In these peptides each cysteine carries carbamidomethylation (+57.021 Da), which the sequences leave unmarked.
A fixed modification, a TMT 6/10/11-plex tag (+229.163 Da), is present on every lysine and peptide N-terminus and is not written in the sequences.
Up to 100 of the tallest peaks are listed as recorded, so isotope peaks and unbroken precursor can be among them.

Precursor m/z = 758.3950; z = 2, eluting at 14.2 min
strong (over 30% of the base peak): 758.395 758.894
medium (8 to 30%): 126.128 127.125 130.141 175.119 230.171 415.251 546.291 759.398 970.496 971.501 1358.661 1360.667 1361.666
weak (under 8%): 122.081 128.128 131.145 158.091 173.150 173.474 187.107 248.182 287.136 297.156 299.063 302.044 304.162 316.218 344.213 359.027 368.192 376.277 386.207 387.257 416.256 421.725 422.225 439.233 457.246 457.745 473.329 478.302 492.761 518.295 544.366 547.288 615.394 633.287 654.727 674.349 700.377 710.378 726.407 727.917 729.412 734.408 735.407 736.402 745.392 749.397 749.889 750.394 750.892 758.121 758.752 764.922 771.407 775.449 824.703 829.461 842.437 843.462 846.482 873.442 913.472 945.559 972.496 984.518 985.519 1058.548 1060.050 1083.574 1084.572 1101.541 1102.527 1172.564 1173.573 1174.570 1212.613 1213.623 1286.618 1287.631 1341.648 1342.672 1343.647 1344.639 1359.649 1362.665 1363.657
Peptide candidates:
* NAMPGAAAAVEER: 99%
PTMs: only the fixed ones; Chemical formula: C60[13C]4H107N18[15N]O21S; Theoretical neutral mass: 1514.7714 Da; Mass error: +2.7 ppm; Share of listed intensity explained: 78%; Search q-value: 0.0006; Source protein: cGMP-dependent protein kinase (CPKG1, Q695H0); Location: 681-693; Precursor neutral mass: 1514.775 Da; Order taken from the database: none
Ion assignments: reporter 126.128 | reporter 127.125 | reporter 128.128 | reporter 130.141 | reporter 131.145 | y(1)-NH3 158.091 | y(1) 175.119 | whole tag 230.171 | y(2)-NH3 287.136 | PGAA internal 297.156 | y(2) 304.162 | a(1) 316.218 | b(1) 344.213 | PGAAA internal 368.192 | a(2) 387.257 | b(2) 415.251 | b(2)+i 416.256 | PGAAAA internal 439.233 | a(3) 518.295 | b(3) 546.291 | y(6) 674.349 | b(5) 700.377 | y(7) 745.392 | prec-H2O²⁺ 749.397 | prec-NH3²⁺ 749.889 | prec-NH3²⁺+i 750.394 | prec-NH3²⁺+2i 750.892 | prec²⁺ 758.395 | prec²⁺+i 758.894 | prec²⁺+2i 759.398 | b(6) 771.407 | b(7) 842.437 | y(9) 873.442 | b(8) 913.472 | y(10) 970.496 | y(10)+i 971.501 | y(10)+2i 972.496 | b(9) 984.518 | b(9)+i 985.519 | b(10) 1083.574 | b(10)+i 1084.572 | y(11) 1101.541 | y(12) 1172.564 | y(12)+i 1173.573 | y(12)+2i 1174.570 | b(11) 1212.613 | b(11)+i 1213.623 | b(12) 1341.648

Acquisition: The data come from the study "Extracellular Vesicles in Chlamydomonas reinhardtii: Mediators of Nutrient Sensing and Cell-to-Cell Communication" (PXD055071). The sample was taken from Chlamydomonas reinhardtii. Sample conditions: material: extracellular vesicles from culture medium. The sample was digested using trypsin. Data were collected with HCD fragmentation on Orbitrap Fusion.